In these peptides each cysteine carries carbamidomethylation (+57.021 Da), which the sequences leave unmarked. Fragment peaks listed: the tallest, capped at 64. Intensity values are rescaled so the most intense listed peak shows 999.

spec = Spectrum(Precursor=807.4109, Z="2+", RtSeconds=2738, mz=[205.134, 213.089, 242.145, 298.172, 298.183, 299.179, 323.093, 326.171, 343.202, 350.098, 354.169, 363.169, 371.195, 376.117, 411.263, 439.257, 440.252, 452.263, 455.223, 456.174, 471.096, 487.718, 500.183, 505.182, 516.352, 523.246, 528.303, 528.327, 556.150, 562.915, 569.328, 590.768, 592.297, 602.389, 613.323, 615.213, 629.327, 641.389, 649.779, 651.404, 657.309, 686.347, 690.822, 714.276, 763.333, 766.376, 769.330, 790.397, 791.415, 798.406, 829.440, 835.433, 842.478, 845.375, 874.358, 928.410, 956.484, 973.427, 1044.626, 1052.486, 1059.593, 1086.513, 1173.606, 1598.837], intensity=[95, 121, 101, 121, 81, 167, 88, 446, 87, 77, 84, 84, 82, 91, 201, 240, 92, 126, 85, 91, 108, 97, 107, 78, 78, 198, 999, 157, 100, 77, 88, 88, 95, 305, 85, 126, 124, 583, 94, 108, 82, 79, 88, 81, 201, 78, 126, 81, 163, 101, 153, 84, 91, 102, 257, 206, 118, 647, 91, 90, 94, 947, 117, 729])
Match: LQEMEDQVIPDIIA [90%]
Mods: none | Chemical formula: C70H116N16O25S | Theoretical neutral mass: 1612.8018 Da | Intensity explained: 41% | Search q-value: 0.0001 | Source protein: DUF465 domain-containing protein (BruAb1_1728, Q57BD8) | Organism: Brucella abortus | Precursor neutral mass: 1612.807 Da
Fragment ions:
- IPD internal, 326.171
- a3, 343.202
- b3-NH3, 354.169
- b3, 371.195
- MED internal, 376.117
- IPDI internal, 439.257
- y5, 528.303
- y6, 641.389
- p-H2O++, 798.406
- b7, 874.358
- b8, 973.427
- b9, 1086.513

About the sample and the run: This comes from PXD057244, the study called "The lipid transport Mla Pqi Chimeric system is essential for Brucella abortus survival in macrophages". The sample comes from Brucella abortus. Peptides were produced with trypsin as the protease. Instrument of acquisition: timsTOF Pro.